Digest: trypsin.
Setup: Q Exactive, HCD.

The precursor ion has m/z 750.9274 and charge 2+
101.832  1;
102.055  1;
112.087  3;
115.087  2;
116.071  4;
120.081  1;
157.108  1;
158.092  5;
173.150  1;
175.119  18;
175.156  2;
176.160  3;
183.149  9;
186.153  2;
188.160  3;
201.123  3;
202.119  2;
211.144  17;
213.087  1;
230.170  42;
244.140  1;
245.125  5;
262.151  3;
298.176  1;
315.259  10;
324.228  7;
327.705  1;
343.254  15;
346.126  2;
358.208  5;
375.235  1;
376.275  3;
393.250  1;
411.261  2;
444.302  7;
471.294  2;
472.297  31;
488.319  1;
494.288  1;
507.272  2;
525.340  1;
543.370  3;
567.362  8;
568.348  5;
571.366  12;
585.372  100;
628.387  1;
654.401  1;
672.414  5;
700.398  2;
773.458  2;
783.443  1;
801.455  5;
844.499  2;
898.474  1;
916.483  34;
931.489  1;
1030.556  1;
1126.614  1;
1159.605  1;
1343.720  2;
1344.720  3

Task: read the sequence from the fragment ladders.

The precursor ion at m/z 750.9274 carries charge 2+, so its neutral mass is 1499.840 Da.

Take water plus a proton (19.018) as the start and read the y series from the C-terminus:
y1 175.119: +156.101 = R
y2 262.151: +87.032 = S
y3 375.235: +113.084 = L/I
y4 488.319: +113.084 = L/I
y5 585.372: +97.053 = P
y6 700.398: +115.026 = D
MH+ minus the last y ion: 800.45 = an open gap

Stepping through the b ions from the N-terminus, beginning from a proton (1.007):
b1 343.254: +342.247 = L/I with the terminal +229.16
b2 472.297: +129.043 = E
b3 571.366: +99.069 = V
b4 672.414: +101.048 = T
b5 801.455: +129.041 = E
b6 916.483: +115.028 = D
b8 1126.614: +210.131 = a gap, perhaps L/I + P
Last b -> MH+ - H2O (whole peptide): 356.22 = an open gap

The matched peptide reads [+229.1629]-LEVTEDPLLSR and has a calculated mass of 1499.840 Da. The ladders do not distinguish L from I.

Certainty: 99%
Peak labels: 175.119: y1, 262.151: y2, 375.235: y3, 488.319: y4, 585.372: y5, 700.398: y6, 343.254: b1, 472.297: b2, 571.366: b3, 672.414: b4, 801.455: b5, 916.483: b6, 1126.614: b8, 157.108: y1-H2O, 158.092: y1-NH3, 244.140: y2-H2O, 245.125: y2-NH3, 358.208: y3-NH3, 471.294: y4-NH3, 567.362: y5-H2O, 568.348: y5-NH3, 654.401: b4-H2O, 783.443: b5-H2O, 898.474: b6-H2O, 315.259: a1, 444.302: a2, 543.370: a3, 773.458: a5, 183.149: internal PL-CO, 201.123: internal VT, 211.144: internal PL, 213.087: internal DP, 324.228: internal PLL, 346.126: internal TED, 411.261: internal PLLS, 102.055: immonium E, 112.087: immonium R-NH3, 230.170: intact tag